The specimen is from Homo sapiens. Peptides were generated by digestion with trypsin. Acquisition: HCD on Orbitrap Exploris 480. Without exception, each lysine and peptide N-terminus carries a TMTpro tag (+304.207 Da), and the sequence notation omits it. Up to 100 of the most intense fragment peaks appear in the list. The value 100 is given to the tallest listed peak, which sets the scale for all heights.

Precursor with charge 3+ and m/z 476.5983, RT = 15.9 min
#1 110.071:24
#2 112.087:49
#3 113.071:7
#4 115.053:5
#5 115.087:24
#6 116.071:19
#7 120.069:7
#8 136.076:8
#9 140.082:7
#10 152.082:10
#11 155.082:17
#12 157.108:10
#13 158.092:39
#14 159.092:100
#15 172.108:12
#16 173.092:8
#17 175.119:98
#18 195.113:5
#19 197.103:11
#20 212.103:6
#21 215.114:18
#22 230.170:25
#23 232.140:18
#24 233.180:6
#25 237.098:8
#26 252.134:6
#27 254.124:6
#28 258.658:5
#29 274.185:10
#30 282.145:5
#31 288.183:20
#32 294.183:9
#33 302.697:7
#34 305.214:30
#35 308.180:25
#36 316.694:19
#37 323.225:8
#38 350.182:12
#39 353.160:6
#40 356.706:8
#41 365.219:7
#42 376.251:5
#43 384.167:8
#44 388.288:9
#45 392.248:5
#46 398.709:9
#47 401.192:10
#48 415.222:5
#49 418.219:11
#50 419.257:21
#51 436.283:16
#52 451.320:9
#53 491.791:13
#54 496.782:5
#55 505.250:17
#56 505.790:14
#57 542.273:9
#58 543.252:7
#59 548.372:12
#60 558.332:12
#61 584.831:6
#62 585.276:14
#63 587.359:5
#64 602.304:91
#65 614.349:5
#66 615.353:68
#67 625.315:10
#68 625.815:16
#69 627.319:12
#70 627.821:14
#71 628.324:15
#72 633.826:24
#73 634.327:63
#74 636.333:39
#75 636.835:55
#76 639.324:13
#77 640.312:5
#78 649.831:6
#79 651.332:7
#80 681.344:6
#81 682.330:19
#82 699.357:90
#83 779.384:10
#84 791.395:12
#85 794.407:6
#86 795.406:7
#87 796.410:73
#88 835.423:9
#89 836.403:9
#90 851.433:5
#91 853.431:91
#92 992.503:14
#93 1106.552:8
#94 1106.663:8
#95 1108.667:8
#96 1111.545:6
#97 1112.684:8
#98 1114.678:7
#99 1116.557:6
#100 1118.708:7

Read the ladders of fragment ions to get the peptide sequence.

The neutral mass calculated from the precursor m/z 476.5983 and charge 3+ is 1426.773 Da.

Series: y; read from: C-terminus; start: water plus a proton (19.018):
y1 175.119: +156.101 = R
y2 232.140: +57.021 = G
y3 418.219: +186.079 = W
y4 505.250: +87.031 = S
y5 602.304: +97.054 = P
y6 699.357: +97.053 = P
y7 796.410: +97.053 = P
y8 853.431: +57.021 = G
From the final y ion to the whole peptide (MH+): 574.35 = tentatively N + R, after taking off the terminal +304.21, order unknown

Sequence with mass gaps: [574.35 Da]GPPPSWGR.

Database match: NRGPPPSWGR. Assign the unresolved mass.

574.35 = [+304.2071]-NR (calculated 574.351)
Its calculated mass is 1426.775 Da, and the precursor gives 1426.773.

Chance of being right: 0.99
Peak identities: 175.119 [y(1) +R], 232.140 [y(2) +G], 418.219 [y(3) +W], 505.250 [y(4) +S], 602.304 [y(5) +P], 699.357 [y(6) +P], 350.182 [y(6) 2+], 796.410 [y(7) +P], 398.709 [y(7) 2+], 853.431 [y(8) +G], 419.257 [b(1) +N], 288.183 [b(2) 2+ +R], 316.694 [b(3) 2+ +G], 365.219 [b(4) 2+ +P], 505.790 [b(7) 2+ +PPS], 157.108 [y(1)-H2O], 158.092 [y(1)-NH3], 215.114 [y(2)-NH3], 401.192 [y(3)-NH3], 585.276 [y(5)-NH3], 681.344 [y(6)-H2O], 682.330 [y(6)-NH3], 779.384 [y(7)-NH3], 835.423 [y(8)-H2O], 836.403 [y(8)-NH3], 992.503 [y(9)-NH3], 558.332 [b(2)-NH3], 615.353 [b(3)-NH3], 308.180 [b(3)-NH3 2+], 356.706 [b(4)-NH3 2+], 496.782 [b(7)-H2O 2+], 155.082 [int(GP)], 195.113 [int(PP)], 252.134 [int(GPP)], 282.145 [int(PPS)], 112.087 [imm R-NH3], 159.092 [imm W], 305.214 [tag ion]